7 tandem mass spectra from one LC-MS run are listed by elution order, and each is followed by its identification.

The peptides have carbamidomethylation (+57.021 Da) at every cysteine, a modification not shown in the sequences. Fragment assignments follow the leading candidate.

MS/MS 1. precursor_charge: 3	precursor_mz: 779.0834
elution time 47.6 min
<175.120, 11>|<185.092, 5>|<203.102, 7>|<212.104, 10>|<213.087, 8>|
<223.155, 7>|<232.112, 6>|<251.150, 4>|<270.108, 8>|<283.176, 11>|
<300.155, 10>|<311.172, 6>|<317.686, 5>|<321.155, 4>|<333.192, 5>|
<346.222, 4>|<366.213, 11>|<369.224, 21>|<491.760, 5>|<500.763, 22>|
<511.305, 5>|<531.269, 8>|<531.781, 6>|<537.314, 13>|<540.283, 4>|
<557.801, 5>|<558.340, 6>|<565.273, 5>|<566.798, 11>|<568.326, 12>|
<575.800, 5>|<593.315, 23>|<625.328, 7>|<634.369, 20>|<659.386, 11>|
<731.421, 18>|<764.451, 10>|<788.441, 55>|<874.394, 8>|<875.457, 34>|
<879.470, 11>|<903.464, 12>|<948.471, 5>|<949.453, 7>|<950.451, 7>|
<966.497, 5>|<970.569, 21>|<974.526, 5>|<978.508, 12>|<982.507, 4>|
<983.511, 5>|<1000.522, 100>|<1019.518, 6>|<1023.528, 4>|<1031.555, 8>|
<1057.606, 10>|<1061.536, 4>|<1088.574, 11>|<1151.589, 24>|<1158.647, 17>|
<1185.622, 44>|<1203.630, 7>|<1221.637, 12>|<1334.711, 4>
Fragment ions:
* 175.120 = y1+ +R
* 369.224 = y3+ +PP
* 537.314 = y5+ +PA
* 634.369 = y6+ +P
* 317.686 = y6++
* 731.421 = y7+ +P
* 366.213 = y7++
* 788.441 = y8+ +G
* 903.464 = y9+ +D
* 1000.522 = y10+ +P
* 500.763 = y10++
* 203.102 = b2+ +TT
* 978.508 = b8+
* 540.283 = b9++ +T
* 575.800 = b10++ +A
* 1221.637 = b11+ +A
* 1334.711 = b12+ +L
* 983.511 = b19++
* 982.507 = y10-H2O+
* 491.760 = y10-H2O++
* 185.092 = b2-H2O+
* 1061.536 = b9-H2O+
* 566.798 = b10-H2O++
* 1203.630 = b11-H2O+
* 1023.528 = b20-NH3++
* 213.087 = int. PD
* 270.108 = int. PDG
Sequence: TTLEKEYLTAALPDGPPPAPPR isolated at M+1 (confidence 0.99)
Modifications: none | Share of listed intensity explained: 50% | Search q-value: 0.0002 | Organism: Frankia alni

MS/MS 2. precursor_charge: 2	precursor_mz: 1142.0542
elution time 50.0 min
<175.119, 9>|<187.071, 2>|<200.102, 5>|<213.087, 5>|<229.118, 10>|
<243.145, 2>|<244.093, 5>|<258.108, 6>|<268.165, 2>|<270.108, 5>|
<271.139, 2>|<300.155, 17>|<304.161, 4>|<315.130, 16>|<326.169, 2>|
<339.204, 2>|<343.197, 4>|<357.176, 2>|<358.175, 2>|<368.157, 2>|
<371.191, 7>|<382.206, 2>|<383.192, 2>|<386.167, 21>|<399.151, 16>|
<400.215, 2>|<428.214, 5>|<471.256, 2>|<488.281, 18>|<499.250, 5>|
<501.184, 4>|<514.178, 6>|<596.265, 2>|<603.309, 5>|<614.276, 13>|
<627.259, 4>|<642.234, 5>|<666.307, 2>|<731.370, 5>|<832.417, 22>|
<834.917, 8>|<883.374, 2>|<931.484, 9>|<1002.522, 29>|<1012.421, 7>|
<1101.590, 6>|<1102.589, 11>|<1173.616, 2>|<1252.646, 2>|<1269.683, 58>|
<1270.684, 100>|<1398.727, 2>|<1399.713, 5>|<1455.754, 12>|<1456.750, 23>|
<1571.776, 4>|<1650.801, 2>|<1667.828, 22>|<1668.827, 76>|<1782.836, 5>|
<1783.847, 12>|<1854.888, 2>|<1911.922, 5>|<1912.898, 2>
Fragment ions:
* 175.119 = y1+ +R
* 304.161 = y2+ +E
* 488.281 = y4+ +AL
* 603.309 = y5+ +D
* 731.370 = y6+ +Q
* 832.417 = y7+ +T
* 931.484 = y8+ +V
* 1002.522 = y9+ +A
* 1101.590 = y10+ +V
* 1269.683 = y12+ +PA
* 1398.727 = y13+ +E
* 1455.754 = y14+ +G
* 1667.828 = y16+ +PD
* 1782.836 = y17+ +D
* 229.118 = b2+ +LD
* 300.155 = b3+ +A
* 371.191 = b4+ +A
* 428.214 = b5+ +G
* 499.250 = b6+ +A
* 614.276 = b7+ +D
* 883.374 = b10+ +PDG
* 1012.421 = b11+ +E
* 400.215 = y3-NH3+
* 471.256 = y4-NH3+
* 1252.646 = y12-NH3+
* 1650.801 = y16-NH3+
* 596.265 = b7-H2O+
* 343.197 = a4+
* 187.071 = int. DA
* 200.102 = int. AAG
* 213.087 = int. DP
* 244.093 = int. QD
* 258.108 = int. DAA
* 268.165 = int. PAV
* 270.108 = int. PDG
* 271.139 = int. AAGA
* 315.130 = int. QDA
* 339.204 = int. PAVA
* 399.151 = int. ADPD
* 1102.589 = y10+ M+1
* 1270.684 = y12+ M+1
* 1456.750 = y14+ M+1
* 1668.827 = y16+ M+1
* 1783.847 = y17+ M+1
Sequence: LDAAGADPDGEPAVAVTQDALER isolated at M+2 (confidence 0.99)
Modifications: none | Share of listed intensity explained: 87% | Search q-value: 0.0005 | Organism: Frankia alni

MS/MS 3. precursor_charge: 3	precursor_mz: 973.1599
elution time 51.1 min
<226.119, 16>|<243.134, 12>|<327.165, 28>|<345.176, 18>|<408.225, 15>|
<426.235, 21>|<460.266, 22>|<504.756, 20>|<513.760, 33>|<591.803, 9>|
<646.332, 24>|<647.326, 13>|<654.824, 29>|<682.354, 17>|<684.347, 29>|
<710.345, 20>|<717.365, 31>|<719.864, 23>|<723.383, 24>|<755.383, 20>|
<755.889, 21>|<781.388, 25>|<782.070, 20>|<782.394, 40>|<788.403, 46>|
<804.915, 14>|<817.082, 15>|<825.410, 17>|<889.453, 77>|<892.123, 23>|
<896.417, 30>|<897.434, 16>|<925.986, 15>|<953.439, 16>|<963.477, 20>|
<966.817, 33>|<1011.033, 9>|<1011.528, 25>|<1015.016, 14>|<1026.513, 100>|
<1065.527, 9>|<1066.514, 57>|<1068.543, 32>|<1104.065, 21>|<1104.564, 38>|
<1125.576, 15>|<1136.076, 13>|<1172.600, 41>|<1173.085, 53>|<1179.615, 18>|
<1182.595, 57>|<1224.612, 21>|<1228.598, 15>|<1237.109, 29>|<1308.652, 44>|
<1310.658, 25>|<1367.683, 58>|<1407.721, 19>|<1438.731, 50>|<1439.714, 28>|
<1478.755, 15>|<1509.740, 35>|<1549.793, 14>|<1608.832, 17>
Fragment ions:
* 460.266 = y3+ +WVR
* 646.332 = y5+ +GE
* 717.365 = y6+ +A
* 788.403 = y7+ +A
* 889.453 = y8+ +T
* 1026.513 = y9+ +H
* 513.760 = y9++
* 1125.576 = y10+ +V
* 1182.595 = y11+ +G
* 591.803 = y11++
* 1310.658 = y12+ +Q
* 1367.683 = y13+ +G
* 684.347 = y13++
* 1438.731 = y14+ +A
* 719.864 = y14++
* 1509.740 = y15+ +A
* 755.383 = y15++
* 1608.832 = y16+ +V
* 804.915 = y16++
* 925.986 = y18++ +IE
* 1011.033 = y20++ +GI
* 1068.543 = y21++ +D
* 1104.065 = y22++ +A
* 1172.600 = y23++ +H
* 1237.109 = y24++ +E
* 345.176 = b4+
* 710.345 = b7+ +VEH
* 781.388 = b8+ +A
* 896.417 = b9+ +D
* 953.439 = b10+ +G
* 1066.514 = b11+ +I
* 1179.615 = b12+ +I
* 1308.652 = b13+ +E
* 654.824 = b13++
* 1407.721 = b14+ +V
* 1478.755 = b15+ +A
* 1549.793 = b16+ +A
* 1136.076 = b24++
* 504.756 = y9-H2O++
* 647.326 = y12-NH3++
* 1228.598 = y24-NH3++
* 226.119 = b3-H2O+
* 327.165 = b4-H2O+
* 426.235 = b5-H2O+
* 682.354 = a7+
* 966.817 = precursor-H2O+++
* 243.134 = int. IE
* 755.889 = y15++ M+1
* 782.394 = b8+ M+1
* 1011.528 = y20++ M+1
* 1104.564 = y22++ M+1
Sequence: GSVTVEHADGIIEVAAGQGVHTAAGEWVR isolated at M+1 (confidence 0.99)
Modifications: none | Share of listed intensity explained: 84% | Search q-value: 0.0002 | Organism: Frankia alni

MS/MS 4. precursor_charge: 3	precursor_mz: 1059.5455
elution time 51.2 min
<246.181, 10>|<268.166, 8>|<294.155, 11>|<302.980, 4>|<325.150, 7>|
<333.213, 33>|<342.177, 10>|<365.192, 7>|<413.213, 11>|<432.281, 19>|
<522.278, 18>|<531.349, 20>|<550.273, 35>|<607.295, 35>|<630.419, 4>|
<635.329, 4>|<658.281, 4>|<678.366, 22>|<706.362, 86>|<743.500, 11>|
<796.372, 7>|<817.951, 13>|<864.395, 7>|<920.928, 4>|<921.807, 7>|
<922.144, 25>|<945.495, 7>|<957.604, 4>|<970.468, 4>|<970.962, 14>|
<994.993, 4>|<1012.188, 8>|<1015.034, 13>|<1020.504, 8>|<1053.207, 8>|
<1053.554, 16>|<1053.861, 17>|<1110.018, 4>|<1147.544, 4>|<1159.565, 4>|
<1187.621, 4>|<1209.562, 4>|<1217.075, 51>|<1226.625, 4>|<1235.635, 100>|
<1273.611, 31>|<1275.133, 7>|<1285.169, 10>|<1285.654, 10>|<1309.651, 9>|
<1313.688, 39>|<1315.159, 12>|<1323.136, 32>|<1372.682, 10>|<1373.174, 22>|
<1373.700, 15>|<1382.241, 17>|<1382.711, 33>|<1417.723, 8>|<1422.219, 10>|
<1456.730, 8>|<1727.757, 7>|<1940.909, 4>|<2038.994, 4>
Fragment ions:
* 246.181 = y2+ +VK
* 333.213 = y3+ +S
* 432.281 = y4+ +V
* 531.349 = y5+ +V
* 630.419 = y6+ +V
* 743.500 = y7+ +L
* 957.604 = y9+ +VD
* 1015.034 = y19++
* 1235.635 = y24++
* 1285.169 = y25++ +V
* 1313.688 = y26++ +G
* 1417.723 = y28++ +AH
* 342.177 = b4+
* 413.213 = b5+ +A
* 550.273 = b6+ +H
* 607.295 = b7+ +G
* 706.362 = b8+ +V
* 945.495 = b11+ +PAA
* 1147.544 = b13+ +SD
* 796.372 = b17++
* 994.993 = b21++
* 1110.018 = b23++ +DD
* 1159.565 = b24++ +V
* 1217.075 = b25++ +D
* 1273.611 = b26++ +L
* 1323.136 = b27++ +V
* 1372.682 = b28++ +V
* 1422.219 = b29++ +V
* 1226.625 = y24-H2O++
* 1373.700 = y27-NH3++
* 325.150 = b4-NH3+
* 1456.730 = b30-H2O++
* 522.278 = a6+
* 678.366 = a8+
* 1053.207 = precursor-H2O+++
* 268.166 = int. VPA
* 294.155 = int. HGV
* 365.192 = int. AHGV
* 1373.174 = b28++ M+1
Sequence: AAAQAHGVPAASDSVEELAGRDDVDLVVVSVK isolated at M+1 (confidence 0.99)
Modifications: none | Share of listed intensity explained: 75% | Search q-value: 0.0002 | Organism: Frankia alni

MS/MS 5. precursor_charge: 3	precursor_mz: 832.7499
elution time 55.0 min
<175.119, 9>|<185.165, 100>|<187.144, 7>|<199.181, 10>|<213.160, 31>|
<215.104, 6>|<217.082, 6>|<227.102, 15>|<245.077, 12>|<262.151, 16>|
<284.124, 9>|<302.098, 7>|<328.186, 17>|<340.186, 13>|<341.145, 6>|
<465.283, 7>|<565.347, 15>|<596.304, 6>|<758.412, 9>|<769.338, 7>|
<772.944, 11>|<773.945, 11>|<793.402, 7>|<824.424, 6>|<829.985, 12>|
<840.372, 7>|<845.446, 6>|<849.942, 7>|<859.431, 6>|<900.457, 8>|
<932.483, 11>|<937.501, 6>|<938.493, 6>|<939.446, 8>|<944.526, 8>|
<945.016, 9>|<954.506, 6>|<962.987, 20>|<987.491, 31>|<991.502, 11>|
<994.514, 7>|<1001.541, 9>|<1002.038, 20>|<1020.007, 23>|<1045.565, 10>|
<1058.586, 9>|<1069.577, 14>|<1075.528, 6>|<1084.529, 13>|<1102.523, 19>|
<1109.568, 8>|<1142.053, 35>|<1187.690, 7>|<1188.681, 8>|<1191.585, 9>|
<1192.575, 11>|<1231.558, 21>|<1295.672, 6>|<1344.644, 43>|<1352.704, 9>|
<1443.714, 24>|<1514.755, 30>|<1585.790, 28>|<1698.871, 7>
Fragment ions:
* 565.347 = y4+
* 900.457 = y7+ +GYD
* 987.491 = y8+ +S
* 1102.523 = y9+ +D
* 1231.558 = y10+ +E
* 1344.644 = y11+ +L
* 1443.714 = y12+ +V
* 1514.755 = y13+ +A
* 1585.790 = y14+ +A
* 793.402 = y14++
* 1698.871 = y15+ +L
* 849.942 = y15++
* 962.987 = y17++ +PE
* 991.502 = y18++ +G
* 1020.007 = y19++ +G
* 1084.529 = y20++ +E
* 1142.053 = y21++ +D
* 1191.585 = y22++ +V
* 213.160 = b2+ +IV
* 328.186 = b3+ +D
* 1075.528 = y20-H2O++
* 185.165 = a2+
* 215.104 = int. VD
* 217.082 = int. DE-CO
* 227.102 = int. PE
* 245.077 = int. DE
* 284.124 = int. GPE
* 302.098 = int. DEG
* 340.186 = int. PEL
* 341.145 = int. EGGP
Sequence: IVDEGGPELAAVLEDSGYDRYVK isolated at M+1 (confidence 0.99)
Modifications: none | Share of listed intensity explained: 66% | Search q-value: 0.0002 | Organism: Frankia alni

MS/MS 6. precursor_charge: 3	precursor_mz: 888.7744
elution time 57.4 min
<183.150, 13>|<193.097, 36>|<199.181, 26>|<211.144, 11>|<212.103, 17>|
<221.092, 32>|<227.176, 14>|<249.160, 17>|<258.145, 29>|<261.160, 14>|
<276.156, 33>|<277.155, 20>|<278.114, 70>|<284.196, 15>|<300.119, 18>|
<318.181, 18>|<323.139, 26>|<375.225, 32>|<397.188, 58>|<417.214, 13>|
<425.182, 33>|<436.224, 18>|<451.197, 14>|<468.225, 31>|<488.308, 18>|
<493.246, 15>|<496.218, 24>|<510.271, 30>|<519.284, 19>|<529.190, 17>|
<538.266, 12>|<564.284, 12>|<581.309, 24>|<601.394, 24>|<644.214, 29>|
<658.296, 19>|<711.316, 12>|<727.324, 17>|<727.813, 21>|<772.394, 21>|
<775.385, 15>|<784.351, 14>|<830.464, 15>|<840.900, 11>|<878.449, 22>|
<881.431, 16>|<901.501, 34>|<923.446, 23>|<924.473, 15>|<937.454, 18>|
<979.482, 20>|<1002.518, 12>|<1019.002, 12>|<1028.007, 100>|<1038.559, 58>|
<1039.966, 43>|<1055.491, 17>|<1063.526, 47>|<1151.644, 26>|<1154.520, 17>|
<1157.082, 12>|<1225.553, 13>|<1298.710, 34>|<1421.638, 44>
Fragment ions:
* 276.156 = y2+ +EK
* 375.225 = y3+ +V
* 488.308 = y4+ +L
* 601.394 = y5+ +L
* 830.464 = y7+ +ND
* 901.501 = y8+ +A
* 1038.559 = y9+ +H
* 1151.644 = y10+ +L
* 1298.710 = y11+ +F
* 878.449 = y16++
* 979.482 = y18++ +SD
* 1028.007 = y19++ +P
* 1063.526 = y20++ +A
* 221.092 = b2+ +GY
* 278.114 = b3+ +G
* 425.182 = b4+ +F
* 538.266 = b5+ +I
* 258.145 = y2-H2O+
* 1019.002 = y19-H2O++
* 775.385 = b8-H2O+
* 193.097 = a2+
* 397.188 = a4+
* 510.271 = a5+
* 199.181 = int. LL-CO
* 227.176 = int. LL
* 261.160 = int. FI
* 300.119 = int. PSD
* 318.181 = int. GFI
* 529.190 = int. PSDGGD
Sequence: GYGFIAPSDGGDDIFLHANDLLVEK isolated at M+1 (confidence 0.99)
Modifications: none | Share of listed intensity explained: 58% | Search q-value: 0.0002 | Organism: Frankia alni

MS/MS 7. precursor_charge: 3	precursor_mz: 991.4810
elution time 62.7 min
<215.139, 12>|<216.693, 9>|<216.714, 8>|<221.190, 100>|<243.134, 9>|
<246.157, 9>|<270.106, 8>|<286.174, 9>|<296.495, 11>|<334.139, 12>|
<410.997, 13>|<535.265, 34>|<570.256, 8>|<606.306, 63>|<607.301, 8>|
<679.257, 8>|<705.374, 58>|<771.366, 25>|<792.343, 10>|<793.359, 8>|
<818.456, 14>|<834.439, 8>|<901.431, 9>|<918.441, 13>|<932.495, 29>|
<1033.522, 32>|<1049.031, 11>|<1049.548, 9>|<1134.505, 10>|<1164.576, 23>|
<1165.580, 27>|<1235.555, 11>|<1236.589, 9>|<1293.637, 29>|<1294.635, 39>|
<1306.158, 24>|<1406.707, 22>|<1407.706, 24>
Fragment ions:
* 246.157 = y2+ +AR
* 535.265 = y5+ +SAM
* 606.306 = y6+ +A
* 705.374 = y7+ +V
* 818.456 = y8+ +L
* 932.495 = y9+ +N
* 1164.576 = y11+ +MT
* 1293.637 = y12+ +E
* 1406.707 = y13+ +I
* 334.139 = b3+ +DAF
* 679.257 = b6+ +TDE
* 792.343 = b7+ +L
* 1235.555 = b11+
* 215.139 = int. EL-CO
* 243.134 = int. EL
* 1165.580 = y11+ M+1
* 1294.635 = y12+ M+1
* 1407.706 = y13+ M+1
Sequence: DAFTDELESINQSLIEMTNLVASAMAR isolated at M+3 (confidence 0.90) or DAFTDELESIN(deam)QSLIEMTNLVASAMAR isolated at M+2 (confidence 0.05)
Modifications: none | Share of listed intensity explained: 57% | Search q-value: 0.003 | Organism: Frankia alni

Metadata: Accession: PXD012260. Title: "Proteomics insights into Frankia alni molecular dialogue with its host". The specimen is from Frankia alni ACN14a. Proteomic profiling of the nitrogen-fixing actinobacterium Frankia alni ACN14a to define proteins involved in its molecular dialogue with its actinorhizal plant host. Proteins briefly run into SDS-PAGE, excised as a single band, trypsin-digested; peptides analysed by nanoLC-MS/MS on a Q Exactive HF. Recorded for this sample: strain: ACN14a. Digestion enzyme: trypsin.